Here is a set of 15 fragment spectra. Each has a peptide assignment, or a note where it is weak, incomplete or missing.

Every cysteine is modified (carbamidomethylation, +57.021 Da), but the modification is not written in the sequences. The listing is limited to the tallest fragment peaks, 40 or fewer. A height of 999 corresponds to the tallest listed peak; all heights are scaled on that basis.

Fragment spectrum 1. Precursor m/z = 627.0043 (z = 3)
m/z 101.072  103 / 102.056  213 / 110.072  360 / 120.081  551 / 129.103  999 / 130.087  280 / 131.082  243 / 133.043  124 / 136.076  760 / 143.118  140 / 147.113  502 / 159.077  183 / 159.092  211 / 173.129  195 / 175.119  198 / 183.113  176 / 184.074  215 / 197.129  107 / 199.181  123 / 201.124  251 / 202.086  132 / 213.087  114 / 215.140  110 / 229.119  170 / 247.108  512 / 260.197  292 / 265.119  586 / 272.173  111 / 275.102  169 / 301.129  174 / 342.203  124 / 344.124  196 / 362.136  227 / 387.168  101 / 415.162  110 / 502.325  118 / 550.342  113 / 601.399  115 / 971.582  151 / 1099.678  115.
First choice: EYSAETVKEQLVEIIK (90%)
Peaks accounted for:
m/z 101.072  103 imm(Q) / 102.056  213 a1 / 110.072  360 n/a / 120.081  551 n/a / 129.103  999 y1-H2O / 130.087  280 y1-NH3 / 131.082  243 n/a / 133.043  124 n/a / 136.076  760 imm(Y) / 143.118  140 n/a / 147.113  502 y1 / 159.077  183 n/a / 159.092  211 n/a / 173.129  195 n/a / 175.119  198 n/a / 183.113  176 n/a / 184.074  215 n/a / 197.129  107 n/a / 199.181  123 n/a / 201.124  251 n/a / 202.086  132 n/a / 213.087  114 n/a / 215.140  110 n/a / 229.119  170 n/a / 247.108  512 n/a / 260.197  292 y2 / 265.119  586 a2 / 272.173  111 n/a / 275.102  169 b2-H2O / 301.129  174 n/a / 342.203  124 LVE internal / 344.124  196 n/a / 362.136  227 b3-H2O / 387.168  101 n/a / 415.162  110 n/a / 502.325  118 y4 / 550.342  113 y9^2 / 601.399  115 y5 / 971.582  151 y8 / 1099.678  115 y9.

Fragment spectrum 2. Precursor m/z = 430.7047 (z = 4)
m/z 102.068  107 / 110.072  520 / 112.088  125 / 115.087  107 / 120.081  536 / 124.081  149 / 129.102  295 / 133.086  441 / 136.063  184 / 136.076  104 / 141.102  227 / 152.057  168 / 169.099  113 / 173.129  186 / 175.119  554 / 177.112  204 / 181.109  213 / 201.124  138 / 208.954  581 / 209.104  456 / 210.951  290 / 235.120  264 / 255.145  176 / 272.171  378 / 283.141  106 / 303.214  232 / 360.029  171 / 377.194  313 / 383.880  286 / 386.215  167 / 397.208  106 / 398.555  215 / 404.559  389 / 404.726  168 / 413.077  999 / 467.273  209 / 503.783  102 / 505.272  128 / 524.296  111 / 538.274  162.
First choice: HAPAPAPHLSSNTS(+79.97)PR (50%); else HAPAPAPHLS(+79.97)SNTSPR (20%); else HAPAPAPHLSS(+79.97)NTSPR (15%); else HAPAPAPHLSSNT(+79.97)SPR (5%)
The peaks do not settle the modification site.
Peaks accounted for, taking the likeliest candidate:
m/z 102.068  107 n/a / 110.072  520 imm(H) / 112.088  125 imm(R-NH3) / 115.087  107 n/a / 120.081  536 n/a / 124.081  149 n/a / 129.102  295 n/a / 133.086  441 n/a / 136.063  184 n/a / 136.076  104 n/a / 141.102  227 n/a / 152.057  168 n/a / 169.099  113 n/a / 173.129  186 n/a / 175.119  554 y1 / 177.112  204 n/a / 181.109  213 a2 / 201.124  138 n/a / 208.954  581 n/a / 209.104  456 b2 / 210.951  290 n/a / 235.120  264 n/a / 255.145  176 y2-NH3 / 272.171  378 y2 / 283.141  106 n/a / 303.214  232 n/a / 360.029  171 n/a / 377.194  313 b4 / 383.880  286 n/a / 386.215  167 n/a / 397.208  106 n/a / 398.555  215 n/a / 404.559  389 n/a / 404.726  168 n/a / 413.077  999 n/a / 467.273  209 n/a / 503.783  102 n/a / 505.272  128 n/a / 524.296  111 n/a / 538.274  162 n/a.

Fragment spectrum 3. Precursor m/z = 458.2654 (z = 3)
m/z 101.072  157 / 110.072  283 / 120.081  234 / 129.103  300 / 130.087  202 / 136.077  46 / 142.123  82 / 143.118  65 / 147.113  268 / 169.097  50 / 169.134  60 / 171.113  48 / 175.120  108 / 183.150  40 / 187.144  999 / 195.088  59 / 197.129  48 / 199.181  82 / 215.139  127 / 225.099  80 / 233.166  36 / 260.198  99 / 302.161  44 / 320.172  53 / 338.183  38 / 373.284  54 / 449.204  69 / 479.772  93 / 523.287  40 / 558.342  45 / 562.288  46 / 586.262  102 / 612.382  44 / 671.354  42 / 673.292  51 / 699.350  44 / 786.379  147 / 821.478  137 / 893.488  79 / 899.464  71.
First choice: TILSHGYLDIIK (99%)
Peaks accounted for:
m/z 101.072  157 n/a / 110.072  283 imm(H) / 120.081  234 n/a / 129.103  300 y1-H2O / 130.087  202 y1-NH3 / 136.077  46 imm(Y) / 142.123  82 n/a / 143.118  65 n/a / 147.113  268 y1 / 169.097  50 n/a / 169.134  60 n/a / 171.113  48 n/a / 175.120  108 n/a / 183.150  40 n/a / 187.144  999 y3^2 / 195.088  59 HG internal / 197.129  48 b2-H2O / 199.181  82 n/a / 215.139  127 b2 / 225.099  80 SH internal / 233.166  36 n/a / 260.198  99 y2 / 302.161  44 n/a / 320.172  53 LSH-H2O internal / 338.183  38 LSH internal / 373.284  54 y3 / 449.204  69 GYLD internal / 479.772  93 y8^2 / 523.287  40 y9^2 / 558.342  45 n/a / 562.288  46 n/a / 586.262  102 n/a / 612.382  44 n/a / 671.354  42 n/a / 673.292  51 n/a / 699.350  44 n/a / 786.379  147 n/a / 821.478  137 y7 / 893.488  79 n/a / 899.464  71 n/a.

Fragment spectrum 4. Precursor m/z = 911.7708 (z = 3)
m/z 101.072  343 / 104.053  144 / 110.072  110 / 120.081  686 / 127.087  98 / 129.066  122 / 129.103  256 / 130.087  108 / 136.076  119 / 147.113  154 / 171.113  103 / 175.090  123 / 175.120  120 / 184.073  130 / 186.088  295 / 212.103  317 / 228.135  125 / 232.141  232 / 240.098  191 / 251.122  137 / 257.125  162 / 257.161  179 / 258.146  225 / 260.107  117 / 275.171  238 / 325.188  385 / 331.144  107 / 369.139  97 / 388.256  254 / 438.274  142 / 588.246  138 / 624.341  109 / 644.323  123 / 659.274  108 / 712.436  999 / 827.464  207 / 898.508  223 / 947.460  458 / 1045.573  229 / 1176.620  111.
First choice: AMQQEAGGGDLSGGIGQMFADPNLIQK (90%)
Peaks accounted for:
m/z 101.072  343 imm(Q) / 104.053  144 imm(M) / 110.072  110 n/a / 120.081  686 imm(F) / 127.087  98 n/a / 129.066  122 AG internal / 129.103  256 y1-H2O / 130.087  108 y1-NH3 / 136.076  119 n/a / 147.113  154 y1 / 171.113  103 GI internal / 175.090  123 a2 / 175.120  120 n/a / 184.073  130 n/a / 186.088  295 GQ internal / 212.103  317 PN internal / 228.135  125 NL internal / 232.141  232 n/a / 240.098  191 n/a / 251.122  137 n/a / 257.125  162 QQ internal / 257.161  179 y2-H2O / 258.146  225 y2-NH3 / 260.107  117 MQ internal / 275.171  238 y2 / 325.188  385 PNL internal / 331.144  107 b3 / 369.139  97 n/a / 388.256  254 y3 / 438.274  142 PNLI internal / 588.246  138 b5 / 624.341  109 n/a / 644.323  123 y11-NH3^2 / 659.274  108 n/a / 712.436  999 y6 / 827.464  207 y7 / 898.508  223 y8 / 947.460  458 n/a / 1045.573  229 y9 / 1176.620  111 y10.

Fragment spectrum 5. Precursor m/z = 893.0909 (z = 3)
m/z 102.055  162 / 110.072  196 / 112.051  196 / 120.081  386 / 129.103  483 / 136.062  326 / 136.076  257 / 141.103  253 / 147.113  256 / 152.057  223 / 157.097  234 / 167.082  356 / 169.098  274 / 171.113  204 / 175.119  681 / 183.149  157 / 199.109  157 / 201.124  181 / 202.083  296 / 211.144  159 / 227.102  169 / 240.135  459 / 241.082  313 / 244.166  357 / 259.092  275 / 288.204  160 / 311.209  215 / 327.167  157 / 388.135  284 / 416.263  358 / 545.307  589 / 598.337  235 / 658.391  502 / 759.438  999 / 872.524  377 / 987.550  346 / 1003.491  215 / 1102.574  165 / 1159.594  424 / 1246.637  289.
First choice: VGTSPRPES(+79.97)PAASNSGDDLTIEQLR (80%); else VGTS(+79.97)PRPESPAASNSGDDLTIEQLR (10%)
The peaks do not settle the modification site.
Peaks accounted for, taking the likeliest candidate:
m/z 102.055  162 imm(E) / 110.072  196 n/a / 112.051  196 n/a / 120.081  386 n/a / 129.103  483 a2 / 136.062  326 n/a / 136.076  257 n/a / 141.103  253 PA-CO internal / 147.113  256 n/a / 152.057  223 n/a / 157.097  234 b2 / 167.082  356 n/a / 169.098  274 PA internal / 171.113  204 n/a / 175.119  681 y1 / 183.149  157 n/a / 199.109  157 PE-CO internal / 201.124  181 n/a / 202.083  296 SN internal / 211.144  159 n/a / 227.102  169 PE internal / 240.135  459 b3-H2O / 241.082  313 n/a / 244.166  357 n/a / 259.092  275 n/a / 288.204  160 y2 / 311.209  215 n/a / 327.167  157 b4-H2O / 388.135  284 n/a / 416.263  358 y3 / 545.307  589 y4 / 598.337  235 b6 / 658.391  502 y5 / 759.438  999 y6 / 872.524  377 y7 / 987.550  346 y8 / 1003.491  215 n/a / 1102.574  165 y9 / 1159.594  424 y10 / 1246.637  289 y11.

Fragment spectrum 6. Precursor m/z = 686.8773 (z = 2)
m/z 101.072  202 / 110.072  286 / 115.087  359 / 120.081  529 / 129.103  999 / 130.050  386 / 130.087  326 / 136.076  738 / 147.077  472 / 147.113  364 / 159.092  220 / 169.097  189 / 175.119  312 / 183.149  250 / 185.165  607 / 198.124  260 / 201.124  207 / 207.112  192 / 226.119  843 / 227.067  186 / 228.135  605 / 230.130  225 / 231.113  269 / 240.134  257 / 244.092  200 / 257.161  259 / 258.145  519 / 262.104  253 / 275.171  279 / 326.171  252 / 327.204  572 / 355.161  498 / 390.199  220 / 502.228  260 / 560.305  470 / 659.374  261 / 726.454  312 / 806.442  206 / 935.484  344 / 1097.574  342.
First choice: VLPQEFVGLDQK (99%)
Peaks accounted for:
m/z 101.072  202 imm(Q) / 110.072  286 n/a / 115.087  359 n/a / 120.081  529 imm(F) / 129.103  999 y1-H2O / 130.050  386 n/a / 130.087  326 y1-NH3 / 136.076  738 n/a / 147.077  472 n/a / 147.113  364 y1 / 159.092  220 n/a / 169.097  189 n/a / 175.119  312 n/a / 183.149  250 n/a / 185.165  607 a2 / 198.124  260 n/a / 201.124  207 n/a / 207.112  192 n/a / 226.119  843 n/a / 227.067  186 n/a / 228.135  605 n/a / 230.130  225 n/a / 231.113  269 n/a / 240.134  257 n/a / 244.092  200 n/a / 257.161  259 y2-H2O / 258.145  519 y2-NH3 / 262.104  253 n/a / 275.171  279 y2 / 326.171  252 n/a / 327.204  572 n/a / 355.161  498 PQE internal / 390.199  220 y3 / 502.228  260 PQEF internal / 560.305  470 y5 / 659.374  261 y6 / 726.454  312 n/a / 806.442  206 y7 / 935.484  344 y8 / 1097.574  342 n/a.

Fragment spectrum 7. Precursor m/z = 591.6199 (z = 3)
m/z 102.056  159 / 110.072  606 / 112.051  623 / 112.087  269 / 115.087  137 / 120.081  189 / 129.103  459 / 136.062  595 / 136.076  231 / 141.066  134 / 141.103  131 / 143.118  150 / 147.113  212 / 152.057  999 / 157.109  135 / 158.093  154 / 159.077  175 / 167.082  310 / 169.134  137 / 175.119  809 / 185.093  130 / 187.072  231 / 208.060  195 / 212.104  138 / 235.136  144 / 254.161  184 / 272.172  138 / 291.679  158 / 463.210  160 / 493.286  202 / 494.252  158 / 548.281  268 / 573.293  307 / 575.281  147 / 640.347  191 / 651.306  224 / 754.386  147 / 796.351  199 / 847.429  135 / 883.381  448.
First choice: RAPLSDNPNAANS(+79.97)PLR (60%); else RRS(+79.97)SLMNPVGASSSSR at M+1 (5%)
The fragments do not clearly separate these candidates.
Peaks accounted for, taking the likeliest candidate:
m/z 102.056  159 n/a / 110.072  606 n/a / 112.051  623 n/a / 112.087  269 imm(R-NH3) / 115.087  137 n/a / 120.081  189 n/a / 129.103  459 n/a / 136.062  595 n/a / 136.076  231 n/a / 141.066  134 n/a / 141.103  131 n/a / 143.118  150 n/a / 147.113  212 n/a / 152.057  999 n/a / 157.109  135 y1-H2O / 158.093  154 y1-NH3 / 159.077  175 n/a / 167.082  310 n/a / 169.134  137 n/a / 175.119  809 y1 / 185.093  130 n/a / 187.072  231 n/a / 208.060  195 n/a / 212.104  138 n/a / 235.136  144 n/a / 254.161  184 n/a / 272.172  138 n/a / 291.679  158 n/a / 463.210  160 n/a / 493.286  202 n/a / 494.252  158 n/a / 548.281  268 n/a / 573.293  307 n/a / 575.281  147 n/a / 640.347  191 b6 / 651.306  224 n/a / 754.386  147 b7 / 796.351  199 n/a / 847.429  135 n/a / 883.381  448 n/a.

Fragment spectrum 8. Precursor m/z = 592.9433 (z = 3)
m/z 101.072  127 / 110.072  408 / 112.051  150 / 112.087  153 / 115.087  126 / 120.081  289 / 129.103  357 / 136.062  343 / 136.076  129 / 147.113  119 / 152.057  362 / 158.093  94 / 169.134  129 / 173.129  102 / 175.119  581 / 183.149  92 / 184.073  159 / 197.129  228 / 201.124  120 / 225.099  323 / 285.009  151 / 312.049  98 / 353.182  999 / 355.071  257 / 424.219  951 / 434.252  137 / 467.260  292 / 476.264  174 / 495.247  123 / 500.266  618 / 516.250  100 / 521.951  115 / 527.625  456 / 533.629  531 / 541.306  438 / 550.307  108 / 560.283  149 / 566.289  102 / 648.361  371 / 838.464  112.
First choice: SHVRVS(+79.97)PPRT(+79.97)PPMR (85%)
Peaks accounted for:
m/z 101.072  127 n/a / 110.072  408 imm(H) / 112.051  150 n/a / 112.087  153 imm(R-NH3) / 115.087  126 n/a / 120.081  289 n/a / 129.103  357 n/a / 136.062  343 n/a / 136.076  129 n/a / 147.113  119 n/a / 152.057  362 n/a / 158.093  94 y1-NH3 / 169.134  129 n/a / 173.129  102 n/a / 175.119  581 y1 / 183.149  92 n/a / 184.073  159 n/a / 197.129  228 n/a / 201.124  120 n/a / 225.099  323 b2 / 285.009  151 n/a / 312.049  98 n/a / 353.182  999 n/a / 355.071  257 n/a / 424.219  951 n/a / 434.252  137 n/a / 467.260  292 y8-H3PO4^2 / 476.264  174 n/a / 495.247  123 n/a / 500.266  618 y4 / 516.250  100 y8^2 / 521.951  115 n/a / 527.625  456 n/a / 533.629  531 n/a / 541.306  438 n/a / 550.307  108 n/a / 560.283  149 precursor-H3PO4^3 / 566.289  102 n/a / 648.361  371 b6-H3PO4 / 838.464  112 n/a.

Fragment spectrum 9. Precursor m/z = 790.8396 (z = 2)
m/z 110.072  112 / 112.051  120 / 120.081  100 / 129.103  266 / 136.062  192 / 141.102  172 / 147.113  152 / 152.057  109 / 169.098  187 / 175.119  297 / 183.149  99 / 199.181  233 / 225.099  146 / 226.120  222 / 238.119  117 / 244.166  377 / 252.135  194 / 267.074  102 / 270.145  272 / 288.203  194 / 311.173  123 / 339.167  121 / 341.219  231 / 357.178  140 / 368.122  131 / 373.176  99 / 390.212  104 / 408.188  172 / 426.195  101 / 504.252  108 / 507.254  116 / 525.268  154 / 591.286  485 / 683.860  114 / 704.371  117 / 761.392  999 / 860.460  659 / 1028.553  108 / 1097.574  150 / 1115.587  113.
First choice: S(+79.97)VTSS(+79.97)VVGLSNGSAR (95%)
Peaks accounted for:
m/z 110.072  112 n/a / 112.051  120 n/a / 120.081  100 n/a / 129.103  266 n/a / 136.062  192 n/a / 141.102  172 n/a / 147.113  152 n/a / 152.057  109 n/a / 169.098  187 b2-H3PO4 / 175.119  297 y1 / 183.149  99 n/a / 199.181  233 n/a / 225.099  146 n/a / 226.120  222 n/a / 238.119  117 n/a / 244.166  377 n/a / 252.135  194 n/a / 267.074  102 b2 / 270.145  272 b3-H3PO4 / 288.203  194 n/a / 311.173  123 n/a / 339.167  121 n/a / 341.219  231 n/a / 357.178  140 b4-H3PO4 / 368.122  131 b3 / 373.176  99 n/a / 390.212  104 y4 / 408.188  172 n/a / 426.195  101 n/a / 504.252  108 y5 / 507.254  116 n/a / 525.268  154 n/a / 591.286  485 y6 / 683.860  114 n/a / 704.371  117 y7 / 761.392  999 y8 / 860.460  659 y9 / 1028.553  108 y11-H3PO4 / 1097.574  150 n/a / 1115.587  113 y12-H3PO4.

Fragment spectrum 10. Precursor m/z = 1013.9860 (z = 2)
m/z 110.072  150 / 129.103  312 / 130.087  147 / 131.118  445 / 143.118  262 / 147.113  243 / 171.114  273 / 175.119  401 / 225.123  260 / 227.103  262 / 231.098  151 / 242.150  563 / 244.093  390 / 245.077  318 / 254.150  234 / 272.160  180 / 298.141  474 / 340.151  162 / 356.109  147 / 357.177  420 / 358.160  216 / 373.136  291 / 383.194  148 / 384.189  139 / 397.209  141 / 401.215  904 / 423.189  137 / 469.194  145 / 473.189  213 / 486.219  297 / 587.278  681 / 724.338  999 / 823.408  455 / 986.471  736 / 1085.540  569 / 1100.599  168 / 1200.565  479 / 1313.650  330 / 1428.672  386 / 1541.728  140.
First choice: IQDELDLDVYVHGEPER (99%)
Peaks accounted for:
m/z 110.072  150 imm(H) / 129.103  312 n/a / 130.087  147 n/a / 131.118  445 n/a / 143.118  262 n/a / 147.113  243 n/a / 171.114  273 n/a / 175.119  401 y1 / 225.123  260 b2-NH3 / 227.103  262 EP internal / 231.098  151 n/a / 242.150  563 b2 / 244.093  390 QD internal / 245.077  318 DE internal / 254.150  234 n/a / 272.160  180 n/a / 298.141  474 n/a / 340.151  162 b3-NH3 / 356.109  147 n/a / 357.177  420 b3 / 358.160  216 DEL internal / 373.136  291 QDE internal / 383.194  148 n/a / 384.189  139 y3-NH3 / 397.209  141 n/a / 401.215  904 y3 / 423.189  137 n/a / 469.194  145 b4-NH3 / 473.189  213 DELD internal / 486.219  297 b4 / 587.278  681 y5 / 724.338  999 y6 / 823.408  455 y7 / 986.471  736 y8 / 1085.540  569 y9 / 1100.599  168 n/a / 1200.565  479 y10 / 1313.650  330 y11 / 1428.672  386 y12 / 1541.728  140 n/a.

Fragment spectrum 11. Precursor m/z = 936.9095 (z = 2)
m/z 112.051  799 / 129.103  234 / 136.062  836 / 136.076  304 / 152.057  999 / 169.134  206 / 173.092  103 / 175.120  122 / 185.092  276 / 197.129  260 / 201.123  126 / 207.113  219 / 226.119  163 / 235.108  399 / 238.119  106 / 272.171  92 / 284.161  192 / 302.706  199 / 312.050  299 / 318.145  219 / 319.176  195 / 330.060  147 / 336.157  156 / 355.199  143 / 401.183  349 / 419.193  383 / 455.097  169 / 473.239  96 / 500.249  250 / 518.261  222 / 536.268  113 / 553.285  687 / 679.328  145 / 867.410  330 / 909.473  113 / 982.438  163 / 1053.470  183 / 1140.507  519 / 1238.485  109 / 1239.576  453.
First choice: YATTVVSADSTGS(+79.97)PHGSR (95%)
Peaks accounted for:
m/z 112.051  799 n/a / 129.103  234 n/a / 136.062  836 n/a / 136.076  304 imm(Y) / 152.057  999 n/a / 169.134  206 n/a / 173.092  103 AT internal / 175.120  122 y1 / 185.092  276 n/a / 197.129  260 n/a / 201.123  126 TV internal / 207.113  219 a2 / 226.119  163 n/a / 235.108  399 b2 / 238.119  106 n/a / 272.171  92 n/a / 284.161  192 n/a / 302.706  199 n/a / 312.050  299 n/a / 318.145  219 b3-H2O / 319.176  195 y3 / 330.060  147 n/a / 336.157  156 b3 / 355.199  143 n/a / 401.183  349 n/a / 419.193  383 b4-H2O / 455.097  169 n/a / 473.239  96 n/a / 500.249  250 n/a / 518.261  222 b5-H2O / 536.268  113 b5 / 553.285  687 y5 / 679.328  145 y7-H3PO4 / 867.410  330 y9-H3PO4 / 909.473  113 n/a / 982.438  163 y10-H3PO4 / 1053.470  183 y11-H3PO4 / 1140.507  519 y12-H3PO4 / 1238.485  109 y12 / 1239.576  453 y13-H3PO4.

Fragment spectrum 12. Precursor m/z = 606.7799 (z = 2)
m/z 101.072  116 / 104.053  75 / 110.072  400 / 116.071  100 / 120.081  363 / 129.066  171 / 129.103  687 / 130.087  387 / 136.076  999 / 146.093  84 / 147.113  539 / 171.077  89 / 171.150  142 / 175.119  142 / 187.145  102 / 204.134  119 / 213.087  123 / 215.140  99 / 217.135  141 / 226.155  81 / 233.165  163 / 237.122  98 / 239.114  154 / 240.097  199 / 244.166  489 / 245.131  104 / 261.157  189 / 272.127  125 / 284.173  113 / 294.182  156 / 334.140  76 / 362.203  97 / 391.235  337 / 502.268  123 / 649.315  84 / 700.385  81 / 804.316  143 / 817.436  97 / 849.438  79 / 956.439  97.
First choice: QQGSYEEPFK (99%)
Peaks accounted for:
m/z 101.072  116 a1 / 104.053  75 n/a / 110.072  400 n/a / 116.071  100 n/a / 120.081  363 imm(F) / 129.066  171 n/a / 129.103  687 y1-H2O / 130.087  387 y1-NH3 / 136.076  999 imm(Y) / 146.093  84 n/a / 147.113  539 y1 / 171.077  89 n/a / 171.150  142 n/a / 175.119  142 n/a / 187.145  102 n/a / 204.134  119 n/a / 213.087  123 n/a / 215.140  99 n/a / 217.135  141 PF-CO internal / 226.155  81 n/a / 233.165  163 n/a / 237.122  98 n/a / 239.114  154 b2-H2O / 240.097  199 b2-NH3 / 244.166  489 n/a / 245.131  104 PF internal / 261.157  189 n/a / 272.127  125 n/a / 284.173  113 n/a / 294.182  156 y2 / 334.140  76 n/a / 362.203  97 n/a / 391.235  337 y3 / 502.268  123 y4-H2O / 649.315  84 y5 / 700.385  81 n/a / 804.316  143 b7-H2O / 817.436  97 n/a / 849.438  79 n/a / 956.439  97 y8.

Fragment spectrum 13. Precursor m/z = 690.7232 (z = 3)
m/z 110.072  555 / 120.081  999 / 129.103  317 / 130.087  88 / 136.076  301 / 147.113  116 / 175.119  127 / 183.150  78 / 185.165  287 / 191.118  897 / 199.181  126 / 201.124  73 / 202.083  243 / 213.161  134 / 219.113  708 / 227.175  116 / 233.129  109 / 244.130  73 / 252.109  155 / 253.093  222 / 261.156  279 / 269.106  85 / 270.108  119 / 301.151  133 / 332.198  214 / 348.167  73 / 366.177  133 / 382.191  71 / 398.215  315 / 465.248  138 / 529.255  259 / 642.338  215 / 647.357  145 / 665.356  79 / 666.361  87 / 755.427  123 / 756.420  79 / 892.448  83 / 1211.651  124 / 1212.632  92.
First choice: AFLVSNVKDVELLLMHNK (90%)
Peaks accounted for:
m/z 110.072  555 imm(H) / 120.081  999 imm(F) / 129.103  317 y1-H2O / 130.087  88 y1-NH3 / 136.076  301 n/a / 147.113  116 y1 / 175.119  127 n/a / 183.150  78 n/a / 185.165  287 LV-CO internal / 191.118  897 a2 / 199.181  126 LL-CO internal / 201.124  73 n/a / 202.083  243 SN internal / 213.161  134 LV internal / 219.113  708 b2 / 227.175  116 LL internal / 233.129  109 n/a / 244.130  73 y2-NH3 / 252.109  155 HN internal / 253.093  222 n/a / 261.156  279 y2 / 269.106  85 MH internal / 270.108  119 n/a / 301.151  133 VSN internal / 332.198  214 b3 / 348.167  73 n/a / 366.177  133 n/a / 382.191  71 LMH internal / 398.215  315 y3 / 465.248  138 n/a / 529.255  259 y4 / 642.338  215 y5 / 647.357  145 n/a / 665.356  79 n/a / 666.361  87 n/a / 755.427  123 y6 / 756.420  79 n/a / 892.448  83 n/a / 1211.651  124 y10 / 1212.632  92 n/a.

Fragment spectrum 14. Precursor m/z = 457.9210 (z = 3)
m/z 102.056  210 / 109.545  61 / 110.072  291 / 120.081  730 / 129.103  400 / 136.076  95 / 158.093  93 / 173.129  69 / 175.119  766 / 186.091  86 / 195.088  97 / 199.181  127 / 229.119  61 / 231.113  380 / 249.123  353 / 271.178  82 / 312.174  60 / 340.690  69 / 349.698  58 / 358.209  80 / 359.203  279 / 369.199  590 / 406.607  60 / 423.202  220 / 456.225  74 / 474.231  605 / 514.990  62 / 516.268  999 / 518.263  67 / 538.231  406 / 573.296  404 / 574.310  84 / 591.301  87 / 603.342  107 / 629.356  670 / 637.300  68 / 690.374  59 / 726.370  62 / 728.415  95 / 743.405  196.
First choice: KKGNESVLFGHR (99%)
Peaks accounted for:
m/z 102.056  210 imm(E) / 109.545  61 n/a / 110.072  291 imm(H) / 120.081  730 imm(F) / 129.103  400 b2^2 / 136.076  95 n/a / 158.093  93 y1-NH3 / 173.129  69 n/a / 175.119  766 y1 / 186.091  86 n/a / 195.088  97 GH internal / 199.181  127 n/a / 229.119  61 n/a / 231.113  380 n/a / 249.123  353 n/a / 271.178  82 n/a / 312.174  60 y2 / 340.690  69 n/a / 349.698  58 n/a / 358.209  80 n/a / 359.203  279 n/a / 369.199  590 y3 / 406.607  60 n/a / 423.202  220 n/a / 456.225  74 n/a / 474.231  605 n/a / 514.990  62 n/a / 516.268  999 y4 / 518.263  67 n/a / 538.231  406 n/a / 573.296  404 n/a / 574.310  84 n/a / 591.301  87 n/a / 603.342  107 n/a / 629.356  670 y5 / 637.300  68 n/a / 690.374  59 n/a / 726.370  62 b7-NH3 / 728.415  95 y6 / 743.405  196 b7.

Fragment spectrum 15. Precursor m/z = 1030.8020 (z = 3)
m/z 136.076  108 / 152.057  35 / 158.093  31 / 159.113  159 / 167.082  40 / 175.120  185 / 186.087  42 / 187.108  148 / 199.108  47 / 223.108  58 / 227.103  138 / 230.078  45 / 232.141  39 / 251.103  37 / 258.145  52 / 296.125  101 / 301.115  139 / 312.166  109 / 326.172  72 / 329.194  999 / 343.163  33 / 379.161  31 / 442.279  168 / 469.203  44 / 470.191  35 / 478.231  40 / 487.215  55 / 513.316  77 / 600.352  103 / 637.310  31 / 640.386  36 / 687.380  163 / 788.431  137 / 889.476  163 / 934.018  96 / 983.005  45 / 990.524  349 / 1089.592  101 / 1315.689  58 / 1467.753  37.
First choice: SVANDLNGNDAVSYSTS(+79.97)PEVTTTSSALPGR (60%); else SVANDLNGNDAVSYS(+79.97)TSPEVTTTSSALPGR (15%); else SVANDLNGNDAVS(+79.97)YSTSPEVTTTSSALPGR (10%); else SVANDLNGNDAVSYST(+79.97)SPEVTTTSSALPGR (10%)
The peaks do not settle the modification site.
Peaks accounted for, taking the likeliest candidate:
m/z 136.076  108 imm(Y) / 152.057  35 n/a / 158.093  31 y1-NH3 / 159.113  159 a2 / 167.082  40 n/a / 175.120  185 y1 / 186.087  42 AN internal / 187.108  148 b2 / 199.108  47 PE-CO internal / 223.108  58 SY-CO internal / 227.103  138 PE internal / 230.078  45 ND internal / 232.141  39 y2 / 251.103  37 SY internal / 258.145  52 b3 / 296.125  101 n/a / 301.115  139 AND internal / 312.166  109 y3-NH3 / 326.172  72 PEV internal / 329.194  999 y3 / 343.163  33 NDL internal / 379.161  31 n/a / 442.279  168 y4 / 469.203  44 b5-H2O / 470.191  35 b5-NH3 / 478.231  40 n/a / 487.215  55 b5 / 513.316  77 y5 / 600.352  103 y6 / 637.310  31 n/a / 640.386  36 n/a / 687.380  163 y7 / 788.431  137 y8 / 889.476  163 y9 / 934.018  96 n/a / 983.005  45 n/a / 990.524  349 y10 / 1089.592  101 y11 / 1315.689  58 y13 / 1467.753  37 n/a.

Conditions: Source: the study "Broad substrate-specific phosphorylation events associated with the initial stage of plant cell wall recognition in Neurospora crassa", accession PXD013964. The material is from Neurospora crassa. The proteins underwent trypsin digestion. The measurements were made on Q Exactive.